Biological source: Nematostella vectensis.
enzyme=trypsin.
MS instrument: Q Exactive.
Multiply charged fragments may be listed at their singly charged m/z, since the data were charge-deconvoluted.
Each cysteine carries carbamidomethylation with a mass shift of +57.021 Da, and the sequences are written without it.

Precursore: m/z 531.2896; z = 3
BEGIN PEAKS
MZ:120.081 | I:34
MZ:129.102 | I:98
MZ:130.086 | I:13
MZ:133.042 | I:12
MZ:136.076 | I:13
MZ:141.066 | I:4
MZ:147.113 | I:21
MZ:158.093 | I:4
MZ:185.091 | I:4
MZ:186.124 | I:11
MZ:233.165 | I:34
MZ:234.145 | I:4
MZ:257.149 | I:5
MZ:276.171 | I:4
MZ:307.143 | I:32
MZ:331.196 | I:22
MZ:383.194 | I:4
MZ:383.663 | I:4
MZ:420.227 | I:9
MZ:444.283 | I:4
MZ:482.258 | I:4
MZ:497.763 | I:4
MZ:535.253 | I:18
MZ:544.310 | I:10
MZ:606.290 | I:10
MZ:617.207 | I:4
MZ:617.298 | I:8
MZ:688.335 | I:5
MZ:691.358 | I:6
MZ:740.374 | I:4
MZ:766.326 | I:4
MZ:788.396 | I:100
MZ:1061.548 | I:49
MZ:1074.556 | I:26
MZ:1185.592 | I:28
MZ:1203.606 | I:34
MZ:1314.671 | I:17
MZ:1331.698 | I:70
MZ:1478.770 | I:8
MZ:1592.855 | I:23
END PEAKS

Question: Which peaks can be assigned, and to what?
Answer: 120.081 = F immonium; 129.102 = y1-H2O; 130.086 = y1-NH3; 133.042 = C(cam) immonium; 147.113 = y1; 186.124 = b3-H2O(2+); 233.165 = a2; 276.171 = FK internal; 307.143 = y2; 383.194 = PGEV internal; 482.258 = PGEVV internal; 617.298 = y5-NH3; 788.396 = y7; 1074.556 = y10; 1185.592 = y11-H2O; 1203.606 = y11; 1314.671 = y12-NH3; 1331.698 = y12; 1478.770 = y13

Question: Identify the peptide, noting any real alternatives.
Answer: LFKETGKPGEVVCK 98%

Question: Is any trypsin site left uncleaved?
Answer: It contains 1, located after K3.

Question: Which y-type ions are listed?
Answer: y1, y2, y7, y10, y11, y12 and y13.

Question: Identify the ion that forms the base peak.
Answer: m/z 788.396 is identified as y7, representing the last 7 residues (PGEVVCK), charge 1+.

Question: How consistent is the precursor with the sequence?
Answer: The calculated m/z is 531.2886, so the error is +1.9 ppm.